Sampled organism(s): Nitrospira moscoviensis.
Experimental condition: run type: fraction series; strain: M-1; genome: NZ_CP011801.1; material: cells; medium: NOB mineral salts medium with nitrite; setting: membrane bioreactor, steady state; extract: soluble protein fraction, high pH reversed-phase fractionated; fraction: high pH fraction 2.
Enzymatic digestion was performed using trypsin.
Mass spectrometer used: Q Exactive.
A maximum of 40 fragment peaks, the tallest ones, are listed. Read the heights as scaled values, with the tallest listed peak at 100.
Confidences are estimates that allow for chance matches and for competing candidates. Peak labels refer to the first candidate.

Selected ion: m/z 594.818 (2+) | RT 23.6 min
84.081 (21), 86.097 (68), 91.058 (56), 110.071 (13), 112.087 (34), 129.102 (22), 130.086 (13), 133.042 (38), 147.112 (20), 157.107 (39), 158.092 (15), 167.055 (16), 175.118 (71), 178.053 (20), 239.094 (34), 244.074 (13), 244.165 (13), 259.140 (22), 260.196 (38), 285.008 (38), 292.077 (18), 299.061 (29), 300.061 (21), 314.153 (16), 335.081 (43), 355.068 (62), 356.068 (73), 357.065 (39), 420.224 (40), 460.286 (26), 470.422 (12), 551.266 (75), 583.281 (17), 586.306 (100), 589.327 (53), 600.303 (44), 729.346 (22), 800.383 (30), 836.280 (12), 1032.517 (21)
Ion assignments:
immonium L/I 86.10
immonium R-NH3 112.09
y1-H2O+ 157.11
y1-NH3+ 158.09
y1+ 175.12
y2-NH3+ 259.14
y4+ 460.29
b5-NH3+ 583.28
parent-NH3++ 586.31
y5+ 589.33
b5+ 600.30
b6+ 729.35
b7+ 800.38
y9+ 1032.52
Likeliest peptide: RQSIDEALTR
Posterior probability: 99%
Mods: none | Molecular formula: C48H85N17O18 | Monoisotopic mass: 1187.6258 Da | Matched intensity: 41% | Protein match: DnaK suppressor protein (Modular protein) (dksA, A0A0K2G9N8) | Protein's organism: Nitrospira moscoviensis | Order not fixed by the main ion series: Q2-D5, L8-T9